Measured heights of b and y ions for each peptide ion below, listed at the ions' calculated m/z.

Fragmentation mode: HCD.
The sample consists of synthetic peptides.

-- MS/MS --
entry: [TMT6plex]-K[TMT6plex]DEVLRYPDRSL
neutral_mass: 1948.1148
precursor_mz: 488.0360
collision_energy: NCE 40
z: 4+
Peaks
132.102 | 10.4% "y1"
219.134 | 9.0% "y2"
294.161 | 10.4% "y5(2+)"
294.218 | 4.5% "b1(2+)"
351.731 | 71.6% "b2(2+)"
375.235 | 41.8% "y3"
400.589 | 46.3% "b6(3+)"
416.252 | 100.0% "b3(2+)"
453.743 | 3.0% "y7(2+)"
454.943 | 4.5% "b7(3+)"
465.787 | 79.1% "b4(2+)"
490.262 | 11.9% "y4"
510.285 | 3.0% "y8(2+)"
522.329 | 31.3% "b5(2+)"
525.636 | 49.2% "b9(3+)"
559.819 | 11.9% "y9(2+)"
577.670 | 3.0% "b10(3+)"
587.315 | 65.7% "y5"
600.379 | 3.0% "b6(2+)"
624.341 | 20.9% "y10(2+)"
681.854 | 4.5% "y11(2+)"
750.378 | 20.9% "y6"
787.951 | 3.0% "b9(2+)"
831.498 | 1.5% "b3"

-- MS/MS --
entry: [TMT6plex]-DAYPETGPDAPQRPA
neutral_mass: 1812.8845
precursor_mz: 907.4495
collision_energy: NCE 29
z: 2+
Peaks
187.108 | 4.0% "y2"
343.209 | 3.0% "y3"
345.197 | 23.0% "b1"
416.234 | 26.0% "b2"
568.320 | 13.0% "y5"
579.298 | 72.0% "b3"
639.357 | 100.0% "y6"
676.350 | 2.0% "b4"
699.836 | 3.0% "y13(2+)"
805.393 | 14.0% "b5"
814.399 | 27.0% "b13(2+)"
851.437 | 4.0% "y8"
862.926 | 2.0% "b14(2+)"
906.441 | 8.0% "b6"
908.458 | 19.0% "y9"
963.462 | 7.0% "b7"
1009.506 | 13.0% "y10"
1175.542 | 54.0% "b9"
1235.601 | 54.0% "y12"
1246.579 | 12.0% "b10"
1398.665 | 10.0% "y13"
1469.702 | 11.0% "y14"
1471.690 | 2.0% "b12"

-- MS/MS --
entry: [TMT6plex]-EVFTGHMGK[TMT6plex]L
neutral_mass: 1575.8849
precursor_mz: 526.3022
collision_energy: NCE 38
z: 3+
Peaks
132.102 | 8.0% "y1"
359.213 | 18.0% "b1"
407.744 | 13.0% "y5(2+)"
436.255 | 4.0% "y6(2+)"
450.742 | 27.0% "b6(2+)"
458.281 | 31.0% "b2"
486.779 | 2.0% "y7(2+)"
489.360 | 18.0% "y2"
516.263 | 2.0% "b7(2+)"
544.773 | 4.0% "b8(2+)"
546.381 | 96.0% "y3"
560.313 | 2.0% "y8(2+)"
605.350 | 23.0% "b3"
609.847 | 2.0% "y9(2+)"
677.422 | 87.0% "y4"
706.397 | 26.0% "b4"
723.402 | 7.0% "b9(2+)"
763.419 | 100.0% "b5"
814.481 | 3.0% "y5"
871.502 | 5.0% "y6"
900.478 | 5.0% "b6"
972.550 | 2.0% "y7"

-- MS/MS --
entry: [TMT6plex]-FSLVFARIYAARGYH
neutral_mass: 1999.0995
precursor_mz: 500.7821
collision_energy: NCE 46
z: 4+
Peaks
156.077 | 86.0% "y1"
319.140 | 4.0% "y2"
376.162 | 5.0% "y3"
377.239 | 45.0% "b1"
464.271 | 100.0% "b2"
525.819 | 10.0% "b7(2+)"
561.330 | 2.0% "b13(3+)"
577.355 | 45.0% "b3"
582.361 | 4.0% "b8(2+)"
589.315 | 4.0% "y10(2+)"
603.300 | 5.0% "y5"
662.849 | 10.0% "y11(2+)"
674.337 | 9.0% "y6"
676.423 | 14.0% "b4"
699.411 | 4.0% "b10(2+)"
712.383 | 6.0% "y12(2+)"
734.929 | 5.0% "b11(2+)"
812.441 | 6.0% "y14(2+)"
823.492 | 3.0% "b5"
837.400 | 11.0% "y7"
950.484 | 7.0% "y8"

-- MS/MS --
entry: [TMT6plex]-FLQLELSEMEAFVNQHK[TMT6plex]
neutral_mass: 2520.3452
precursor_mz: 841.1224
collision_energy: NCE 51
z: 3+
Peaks
257.171 | 6.0% "y2(2+)"
376.276 | 46.0% "y1"
377.239 | 53.0% "b1"
490.323 | 53.0% "b2"
513.335 | 21.0% "y2"
618.381 | 100.0% "b3"
641.393 | 1.0% "y3"
731.465 | 41.0% "b4"
755.436 | 3.0% "y4"
860.508 | 58.0% "b5"
973.592 | 8.0% "b6"
1060.624 | 5.0% "b7"
1189.667 | 3.0% "b8"

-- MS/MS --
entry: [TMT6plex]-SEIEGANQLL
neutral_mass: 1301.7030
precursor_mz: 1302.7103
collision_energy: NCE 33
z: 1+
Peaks
317.202 | 17.0% "b1"
446.245 | 88.0% "b2"
559.329 | 62.0% "b3"
688.371 | 100.0% "b4"
744.389 | 1.0% "y7"
745.393 | 65.0% "b5"
816.430 | 72.0% "b6"
857.473 | 2.0% "y8"
930.473 | 64.0% "b7"
1058.532 | 87.0% "b8"
1171.616 | 44.0% "b9"